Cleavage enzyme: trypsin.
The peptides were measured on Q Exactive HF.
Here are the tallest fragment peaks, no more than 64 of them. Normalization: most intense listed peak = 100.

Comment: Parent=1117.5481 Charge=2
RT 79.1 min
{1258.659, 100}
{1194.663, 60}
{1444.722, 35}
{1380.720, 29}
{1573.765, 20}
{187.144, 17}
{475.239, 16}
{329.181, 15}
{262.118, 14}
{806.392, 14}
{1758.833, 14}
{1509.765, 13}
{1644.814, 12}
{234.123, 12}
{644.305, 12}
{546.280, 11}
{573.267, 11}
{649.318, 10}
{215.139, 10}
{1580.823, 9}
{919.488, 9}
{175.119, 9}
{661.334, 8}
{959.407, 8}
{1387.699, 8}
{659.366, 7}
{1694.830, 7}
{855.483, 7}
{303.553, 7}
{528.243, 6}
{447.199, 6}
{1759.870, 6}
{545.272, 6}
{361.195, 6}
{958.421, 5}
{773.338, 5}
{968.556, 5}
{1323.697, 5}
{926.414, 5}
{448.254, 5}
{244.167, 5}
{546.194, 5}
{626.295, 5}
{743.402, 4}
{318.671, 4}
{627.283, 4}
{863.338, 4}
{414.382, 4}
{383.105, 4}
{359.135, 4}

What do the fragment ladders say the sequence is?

The 2+ precursor at m/z 1117.5481 corresponds to a neutral mass of 2233.082 Da.

Stepping through the y ions from the C-terminus, beginning from water plus a proton (19.018):
y1 175.119: +156.101 = R
y2 361.195: +186.076 = W
y3 475.239: +114.044 = N
y4 546.280: +71.041 = A
y5 659.366: +113.086 = L/I
y6 806.392: +147.026 = M(+15.99)
y7 919.488: +113.096 = L/I
y(n) 1258.659: +339.171 = an unassigned stretch
y(n) 1387.699: +129.040 = E
y(n) 1444.722: +57.023 = G
y(n) 1573.765: +129.043 = E
y(n) 1644.814: +71.049 = A
From the final y ion to the whole peptide (MH+): 589.27 = an unassigned stretch

The b series is read from the N-terminus and starts from a proton (1.007):
b2 215.139: +214.132 = perhaps L/I + T (order unknown)
b3 329.181: +114.042 = N
b(n) 661.334: +332.153 = an unassigned stretch
b(n) 1759.870: +1098.536 = an unassigned stretch
Final b -> MH+ less water: 456.21 = an unassigned stretch

From b 329.181, y 1644.814 and the neutral mass: 261.10 = perhaps F + N (order unknown)

That gives [214.132]N[261.10]AEGE[339.171]LM(ox)LANWR; these steps do not settle the rest. Any L could be I.

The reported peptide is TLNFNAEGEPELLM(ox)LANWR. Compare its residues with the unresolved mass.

- TL: calculated 214.132, observed 214.132
- FN: calculated 261.111, observed 261.10
- PEL: calculated 339.179, observed 339.171
Total: 2233.084 Da calculated, 2233.082 Da from the precursor.

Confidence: 99%
Fragment assignments:
175.119,y1
187.144,a2
215.139,b2
234.123,int NF-CO
262.118,int NF
329.181,b3
361.195,y2
447.199,int NFNA
475.239,y3
546.280,y4
573.267,b5-NH3
644.305,b6-NH3
659.366,y5
661.334,b6
773.338,b7-NH3
806.392,y6
855.483,y7-CH4SO
919.488,y7
958.421,b9-H2O
959.407,b9-NH3
1194.663,y10-CH4SO
1258.659,y10
1323.697,y11-CH4SO
1380.720,y12-CH4SO
1387.699,y11
1444.722,y12
1509.765,y13-CH4SO
1573.765,y13
1644.814,y14
1758.833,y15
1759.870,b16